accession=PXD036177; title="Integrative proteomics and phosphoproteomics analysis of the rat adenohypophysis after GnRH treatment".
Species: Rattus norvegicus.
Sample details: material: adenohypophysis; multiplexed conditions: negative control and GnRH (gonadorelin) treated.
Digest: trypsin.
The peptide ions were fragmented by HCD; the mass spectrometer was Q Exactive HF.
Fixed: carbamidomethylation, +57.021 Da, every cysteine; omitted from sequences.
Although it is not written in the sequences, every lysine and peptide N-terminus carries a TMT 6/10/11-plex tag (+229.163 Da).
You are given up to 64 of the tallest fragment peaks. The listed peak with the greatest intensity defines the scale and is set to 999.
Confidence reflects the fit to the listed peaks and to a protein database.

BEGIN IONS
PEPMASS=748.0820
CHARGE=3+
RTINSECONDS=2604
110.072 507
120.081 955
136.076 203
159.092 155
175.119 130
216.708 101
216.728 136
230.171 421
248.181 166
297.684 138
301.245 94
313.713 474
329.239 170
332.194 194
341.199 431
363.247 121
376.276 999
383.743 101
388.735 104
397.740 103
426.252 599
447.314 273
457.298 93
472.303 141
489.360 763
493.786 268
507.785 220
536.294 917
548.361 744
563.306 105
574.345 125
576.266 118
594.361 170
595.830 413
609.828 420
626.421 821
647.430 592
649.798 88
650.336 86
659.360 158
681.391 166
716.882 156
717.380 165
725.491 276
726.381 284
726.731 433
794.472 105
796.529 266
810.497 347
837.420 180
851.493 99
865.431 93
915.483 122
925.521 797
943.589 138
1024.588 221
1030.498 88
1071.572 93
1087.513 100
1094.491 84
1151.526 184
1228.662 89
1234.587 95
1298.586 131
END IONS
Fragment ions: 376.28: y1; 120.08: imm. F; 536.29: b9(2+); 925.52: y6; 548.36: y3; 426.25: b7(2+); 647.43: y4; 110.07: imm. H; 341.20: b5(2+); 230.17: intact tag; 609.83: b10(2+); 810.50: y5; 447.31: y2; 1024.59: y7; 507.79: b8(2+); 136.08: imm. Y; 332.19: b5-H2O(2+); 329.24: b1; 594.36: b4; 681.39: b5; 717.38: b12(2+) isotope; 659.36: b11(2+); 716.88: b12(2+); 297.68: b4(2+); 794.47: b6; 388.74: b6-H2O(2+); 397.74: b6(2+); 851.49: b7; 301.25: a1; 457.30: b3; 1071.57: b9
Top hit: VAGHSLGYGFVN[Deamidated]YVTAK (confidence 0.99)
Modified residues: deamidation on N12; Monoisotopic mass: 2241.2199 Da; Precursor error: +1.9 ppm; Matched intensity: 61%; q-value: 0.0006; Protein match: ELAV-like protein 1 (Elavl1, B5DF91); Location: 56-72; Measured neutral mass: 2241.224 Da; Order not shown by the fragments: A2-G3